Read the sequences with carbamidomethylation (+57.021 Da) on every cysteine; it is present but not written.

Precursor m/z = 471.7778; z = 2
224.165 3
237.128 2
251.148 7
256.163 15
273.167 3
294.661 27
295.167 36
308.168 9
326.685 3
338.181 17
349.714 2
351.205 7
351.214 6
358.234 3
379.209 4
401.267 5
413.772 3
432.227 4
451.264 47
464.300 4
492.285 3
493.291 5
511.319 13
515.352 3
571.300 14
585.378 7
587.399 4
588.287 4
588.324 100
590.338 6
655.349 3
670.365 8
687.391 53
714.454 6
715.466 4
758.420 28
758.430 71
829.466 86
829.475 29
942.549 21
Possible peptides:
1. LAAVHIYR (0.99)
Theoretical neutral mass: 941.5447 Da
Error: -3.9 ppm
Matched intensity: 72%
Cleavages seen: 6 of 7
Cleavage: one end was not made by the enzyme
Residues whose order the peaks leave open: Y7-R8
Labelled peaks:
338.181 y2
451.264 y3
588.324 y4
294.661 y4²⁺
687.391 y5
758.430 y6
829.466 y7
256.163 b3
492.285 b5
571.300 y4-NH3
670.365 y5-NH3
942.549 p
251.148 int HI
308.168 int AVH
379.209 int AAVH

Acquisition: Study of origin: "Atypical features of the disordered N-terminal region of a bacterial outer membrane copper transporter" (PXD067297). Taxonomy: Caulobacter vibrioides NA1000. The protease here was trypsin. Recorded on timsTOF Pro.